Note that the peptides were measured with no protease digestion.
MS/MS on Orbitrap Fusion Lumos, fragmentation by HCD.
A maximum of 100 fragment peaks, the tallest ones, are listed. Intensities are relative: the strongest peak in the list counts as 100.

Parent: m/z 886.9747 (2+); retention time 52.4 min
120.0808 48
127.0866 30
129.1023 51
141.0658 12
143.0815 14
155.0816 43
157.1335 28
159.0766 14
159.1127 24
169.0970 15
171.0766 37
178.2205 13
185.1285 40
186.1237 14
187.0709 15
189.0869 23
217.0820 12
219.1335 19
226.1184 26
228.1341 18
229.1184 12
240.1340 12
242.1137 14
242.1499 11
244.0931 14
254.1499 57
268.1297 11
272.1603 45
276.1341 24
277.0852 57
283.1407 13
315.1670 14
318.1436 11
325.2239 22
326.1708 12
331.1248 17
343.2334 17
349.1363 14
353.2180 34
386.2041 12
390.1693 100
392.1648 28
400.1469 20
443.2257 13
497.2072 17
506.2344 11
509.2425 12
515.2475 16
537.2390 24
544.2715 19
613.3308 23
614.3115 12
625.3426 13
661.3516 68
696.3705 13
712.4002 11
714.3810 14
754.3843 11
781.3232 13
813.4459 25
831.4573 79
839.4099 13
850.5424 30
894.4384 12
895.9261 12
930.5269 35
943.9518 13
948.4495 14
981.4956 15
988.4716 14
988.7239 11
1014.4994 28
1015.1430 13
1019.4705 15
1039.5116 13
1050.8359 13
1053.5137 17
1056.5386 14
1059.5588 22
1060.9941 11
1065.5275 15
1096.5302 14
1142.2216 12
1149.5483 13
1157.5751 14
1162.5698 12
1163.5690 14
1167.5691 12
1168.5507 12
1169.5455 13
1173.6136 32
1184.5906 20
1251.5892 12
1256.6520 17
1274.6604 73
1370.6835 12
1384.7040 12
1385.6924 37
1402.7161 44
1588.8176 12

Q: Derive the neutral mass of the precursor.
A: Mass (neutral) 1771.935 Da, computed as (m/z − 1.00728) × 2.

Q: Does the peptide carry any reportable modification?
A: No.

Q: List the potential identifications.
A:
1. IASVQTNEVGLKQADTV 0.99

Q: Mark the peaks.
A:
| m/z | ion |
|---|---|
| 157.1335 | a2 |
| 185.1285 | b2 |
| 219.1335 | y2 |
| 254.1499 | b3-H2O |
| 272.1603 | b3 |
| 315.1670 | internal SVQ |
| 353.2180 | b4-H2O |
| 386.2041 | internal ASVQ |
| 443.2257 | internal VQTN |
| 515.2475 | y5-H2O |
| 661.3516 | y6 |
| 696.3705 | b7-H2O |
| 714.3810 | b7 |
| 813.4459 | y8-H2O |
| 831.4573 | y8 |
| 930.5269 | y9 |
| 981.4956 | b10-H2O |
| 1059.5588 | y10 |
| 1173.6136 | y11 |
| 1256.6520 | y12-H2O |
| 1274.6604 | y12 |
| 1384.7040 | y13-H2O |
| 1385.6924 | y13-NH3 |
| 1402.7161 | y13 |
| 1588.8176 | y15 |